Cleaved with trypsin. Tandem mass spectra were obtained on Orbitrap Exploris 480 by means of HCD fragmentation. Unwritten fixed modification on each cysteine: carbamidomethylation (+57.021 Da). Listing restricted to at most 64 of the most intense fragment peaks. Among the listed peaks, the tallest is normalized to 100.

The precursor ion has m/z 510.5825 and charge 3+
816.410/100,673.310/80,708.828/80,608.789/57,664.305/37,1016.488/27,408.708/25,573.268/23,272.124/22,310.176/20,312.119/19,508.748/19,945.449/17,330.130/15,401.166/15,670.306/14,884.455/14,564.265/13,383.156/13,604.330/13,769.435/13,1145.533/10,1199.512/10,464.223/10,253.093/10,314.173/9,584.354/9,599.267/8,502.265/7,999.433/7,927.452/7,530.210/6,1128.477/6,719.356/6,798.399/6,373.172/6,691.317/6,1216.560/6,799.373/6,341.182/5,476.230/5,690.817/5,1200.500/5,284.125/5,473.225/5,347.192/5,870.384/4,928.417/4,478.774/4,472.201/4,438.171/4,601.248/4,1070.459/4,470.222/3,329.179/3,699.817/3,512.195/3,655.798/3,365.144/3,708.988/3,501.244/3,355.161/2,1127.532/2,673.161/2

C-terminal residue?
It is lysine (K).

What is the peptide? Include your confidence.
LAEAEAEPDKEEAK
Posterior probability: 0.99
Other possibilities: none close

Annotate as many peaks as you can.
y3 347.192 | y4 476.230 | y5 604.330 | y6 719.356 | y7 816.410 | y7²⁺ 408.708 | y8 945.449 | y8²⁺ 473.225 | y9 1016.488 | y9²⁺ 508.748 | y10 1145.533 | y10²⁺ 573.268 | y11 1216.560 | y11²⁺ 608.789 | y12²⁺ 673.310 | y13²⁺ 708.828 | b3 314.173 | y3-H2O 329.179 | y7-H2O 798.399 | y7-NH3 799.373 | y8-NH3 928.417 | y8-H2O²⁺ 464.223 | y10-H2O 1127.532 | y10-H2O²⁺ 564.265 | y12-H2O²⁺ 664.305 | y13-H2O²⁺ 699.817 | int(AEA) 272.124 | int(EAE-H2O) 312.119 | int(EAE) 330.130 | int(PDK) 341.182 | int(DKE-H2O) 355.161 | int(DKE) 373.172 | int(AEAE) 401.166 | int(EPDK) 470.222 | int(PDKEE) 599.267 | int(PDKEEA) 670.306
Likely co-fragmented peptide: HDGQPLAQR, charge 2, m/z 511.26; its peaks: b2 253.093 | b4 438.171 | y5 584.354 | y7 769.435 | y8 884.455